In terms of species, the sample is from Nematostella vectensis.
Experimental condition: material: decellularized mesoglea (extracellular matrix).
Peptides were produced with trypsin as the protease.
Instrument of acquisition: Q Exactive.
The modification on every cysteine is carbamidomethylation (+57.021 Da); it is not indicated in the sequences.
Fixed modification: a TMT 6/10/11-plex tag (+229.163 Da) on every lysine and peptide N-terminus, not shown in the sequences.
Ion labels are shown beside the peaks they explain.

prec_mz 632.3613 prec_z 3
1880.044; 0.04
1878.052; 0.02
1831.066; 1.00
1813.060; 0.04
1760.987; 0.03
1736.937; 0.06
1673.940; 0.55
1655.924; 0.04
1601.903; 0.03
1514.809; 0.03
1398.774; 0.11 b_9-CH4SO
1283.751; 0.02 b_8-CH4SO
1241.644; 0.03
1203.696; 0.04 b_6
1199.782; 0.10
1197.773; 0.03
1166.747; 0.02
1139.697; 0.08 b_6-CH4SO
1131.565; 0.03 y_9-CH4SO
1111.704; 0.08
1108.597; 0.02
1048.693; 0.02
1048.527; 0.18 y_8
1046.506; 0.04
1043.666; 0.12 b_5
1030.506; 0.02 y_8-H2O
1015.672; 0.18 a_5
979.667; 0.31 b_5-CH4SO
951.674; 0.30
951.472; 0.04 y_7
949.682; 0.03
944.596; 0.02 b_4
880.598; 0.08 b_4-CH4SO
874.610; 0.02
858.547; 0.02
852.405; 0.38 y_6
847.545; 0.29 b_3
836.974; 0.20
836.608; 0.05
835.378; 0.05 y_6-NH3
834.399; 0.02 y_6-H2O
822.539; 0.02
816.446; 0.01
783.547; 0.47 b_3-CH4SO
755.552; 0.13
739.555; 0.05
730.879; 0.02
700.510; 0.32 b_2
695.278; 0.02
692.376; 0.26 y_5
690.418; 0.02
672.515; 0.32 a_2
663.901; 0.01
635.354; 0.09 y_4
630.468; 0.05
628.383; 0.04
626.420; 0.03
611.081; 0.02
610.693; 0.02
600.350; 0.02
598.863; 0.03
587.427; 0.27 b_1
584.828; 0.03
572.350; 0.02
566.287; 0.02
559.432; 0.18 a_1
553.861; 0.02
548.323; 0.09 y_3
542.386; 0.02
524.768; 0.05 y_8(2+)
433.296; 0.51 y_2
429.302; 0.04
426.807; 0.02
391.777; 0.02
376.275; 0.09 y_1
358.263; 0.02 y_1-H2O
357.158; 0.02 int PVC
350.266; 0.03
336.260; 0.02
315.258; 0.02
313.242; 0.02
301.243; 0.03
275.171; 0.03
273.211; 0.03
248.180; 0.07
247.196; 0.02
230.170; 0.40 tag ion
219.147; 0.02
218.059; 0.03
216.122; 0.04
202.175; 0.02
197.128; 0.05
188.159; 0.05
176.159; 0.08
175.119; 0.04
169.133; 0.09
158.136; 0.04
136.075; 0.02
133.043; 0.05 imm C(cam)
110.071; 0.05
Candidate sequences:
1) KLM(+15.99)PVCGSDGK (confidence 0.99)
Mods: oxidation on M3; Elemental formula: C73[13C]12H146N17[15N]3O23S2; Monoisotopic mass: 1894.0625 Da; Bond coverage: 10 of 10; From protein: Kazal-like domain-containing protein (NEMVEDRAFT_v1g652, A7S7C8); Residues: 8-18; Observed mass: 1894.062 Da; Residues whose order the peaks leave open: none